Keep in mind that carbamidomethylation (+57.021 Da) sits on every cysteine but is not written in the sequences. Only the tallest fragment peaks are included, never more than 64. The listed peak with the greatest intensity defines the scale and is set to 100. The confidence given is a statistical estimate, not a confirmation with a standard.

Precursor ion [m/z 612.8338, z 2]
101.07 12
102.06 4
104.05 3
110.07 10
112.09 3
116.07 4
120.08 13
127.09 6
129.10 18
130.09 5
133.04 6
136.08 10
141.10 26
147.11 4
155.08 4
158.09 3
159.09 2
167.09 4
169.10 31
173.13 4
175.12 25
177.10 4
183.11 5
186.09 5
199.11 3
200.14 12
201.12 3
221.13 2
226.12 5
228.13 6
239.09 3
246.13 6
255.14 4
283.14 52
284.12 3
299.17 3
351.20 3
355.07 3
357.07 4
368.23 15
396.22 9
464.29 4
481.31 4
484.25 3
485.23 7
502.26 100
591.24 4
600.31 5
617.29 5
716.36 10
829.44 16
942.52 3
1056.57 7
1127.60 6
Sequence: PANILVDPTER [0.99]
Molecular formula: C53H89N15O18; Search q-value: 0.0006; Stretches of unproven order: P8-E10
What each peak is:
101.07 12 unknown
102.06 4 imm E
104.05 3 unknown
110.07 10 unknown
112.09 3 imm R-NH3
116.07 4 unknown
120.08 13 unknown
127.09 6 unknown
129.10 18 unknown
130.09 5 unknown
133.04 6 unknown
136.08 10 unknown
141.10 26 a2
147.11 4 unknown
155.08 4 unknown
158.09 3 y1-NH3
159.09 2 unknown
167.09 4 unknown
169.10 31 b2
173.13 4 unknown
175.12 25 y1
177.10 4 unknown
183.11 5 unknown
186.09 5 internal-AN
199.11 3 internal-PT
200.14 12 internal-NI-CO
201.12 3 unknown
221.13 2 unknown
226.12 5 unknown
228.13 6 internal-NI
239.09 3 unknown
246.13 6 unknown
255.14 4 a3
283.14 52 b3
284.12 3 unknown
299.17 3 internal-ANI
351.20 3 unknown
355.07 3 unknown
357.07 4 unknown
368.23 15 a4
396.22 9 b4
464.29 4 unknown
481.31 4 unknown
484.25 3 y4-H2O
485.23 7 y4-NH3
502.26 100 y4
591.24 4 unknown
600.31 5 unknown
617.29 5 y5
716.36 10 y6
829.44 16 y7
942.52 3 y8
1056.57 7 y9
1127.60 6 y10

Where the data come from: The specimen is from Rattus norvegicus. Recorded for this sample: method: nanoLC-MS/MS, data-dependent acquisition, label-free. The sample was digested using trypsin.